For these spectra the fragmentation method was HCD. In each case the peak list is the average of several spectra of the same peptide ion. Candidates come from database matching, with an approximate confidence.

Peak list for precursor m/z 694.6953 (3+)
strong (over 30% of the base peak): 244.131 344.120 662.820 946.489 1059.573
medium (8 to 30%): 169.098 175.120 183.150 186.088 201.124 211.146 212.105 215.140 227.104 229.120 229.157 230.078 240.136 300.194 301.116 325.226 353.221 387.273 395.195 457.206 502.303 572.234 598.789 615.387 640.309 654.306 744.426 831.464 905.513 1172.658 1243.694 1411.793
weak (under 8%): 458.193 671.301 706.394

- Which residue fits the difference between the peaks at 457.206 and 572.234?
  The interval measures 115.028 and matches aspartate (D), residue mass 115.027.

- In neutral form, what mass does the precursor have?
  Subtract 1.00728 from the m/z and multiply the result by 3: 2081.064 Da.

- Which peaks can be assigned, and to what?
  175.120 = y1 +R | 387.273 = y3 +VL | 502.303 = y4 +D | 615.387 = y5 +I | 744.426 = y6 +E | 831.464 = y7 +S | 946.489 = y8 +D | 1059.573 = y9 +I | 1172.658 = y10 +L | 1243.694 = y11 +A | 1411.793 = y13 +PA | 706.394 = y13++ | 344.120 = b3 +(+43.01)-AND | 457.206 = b4 +I | 572.234 = b5 +D | 671.301 = b6 +V | 169.098 = int(PA) | 201.124 = int(DI-CO) | 229.120 = int(DI) | 230.078 = int(ND) | 240.136 = int(PAA) | 353.221 = int(PAAL) | 458.193 = int(NDID)

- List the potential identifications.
  (+43.01)-ANDIDVPAALIDSEIDVLR (confidence 99%)

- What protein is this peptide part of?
  Trigger factor (tig, P0A850), residues 297 to 315.

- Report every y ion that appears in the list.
  y1, y3, y4, y5, y6, y7, y8, y9, y10, y11 and y13.

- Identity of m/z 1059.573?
  The peak at m/z 1059.573 is y9: the last 9 residues (IDSEIDVLR), charge 1+.